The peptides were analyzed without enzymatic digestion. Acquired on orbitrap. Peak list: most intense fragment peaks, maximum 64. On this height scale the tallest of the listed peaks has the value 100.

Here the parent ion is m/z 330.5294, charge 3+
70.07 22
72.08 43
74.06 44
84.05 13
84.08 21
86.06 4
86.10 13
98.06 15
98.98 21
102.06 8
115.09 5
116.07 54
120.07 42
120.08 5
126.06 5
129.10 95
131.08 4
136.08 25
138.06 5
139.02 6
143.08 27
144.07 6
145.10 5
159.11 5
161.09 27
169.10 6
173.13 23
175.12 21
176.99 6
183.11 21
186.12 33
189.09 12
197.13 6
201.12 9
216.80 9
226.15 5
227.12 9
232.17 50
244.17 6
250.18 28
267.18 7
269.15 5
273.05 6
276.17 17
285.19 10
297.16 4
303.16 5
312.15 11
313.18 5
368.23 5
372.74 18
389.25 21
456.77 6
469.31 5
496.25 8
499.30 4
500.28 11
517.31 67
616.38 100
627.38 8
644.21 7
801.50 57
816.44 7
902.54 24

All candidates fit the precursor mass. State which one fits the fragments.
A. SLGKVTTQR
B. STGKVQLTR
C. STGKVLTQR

Result: B, STGKVQLTR. Match counts for b and y ions: 3 for A, 9 for B and 7 for C.

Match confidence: 99%
Peak labels: y1 175.12, y2 276.17, y3 389.25, y4 517.31, y5 616.38, y6++ 372.74, y7 801.50, y8 902.54, b2 189.09, y3-H2O++ 186.12, y4-H2O 499.30, y4-NH3 500.28, a2 161.09, int(GKV) 285.19, int(KVQL) 469.31, V immonium 72.08, T immonium 74.06, Q-NH3 immonium 84.05, K-NH3 immonium 84.08, L/I immonium 86.10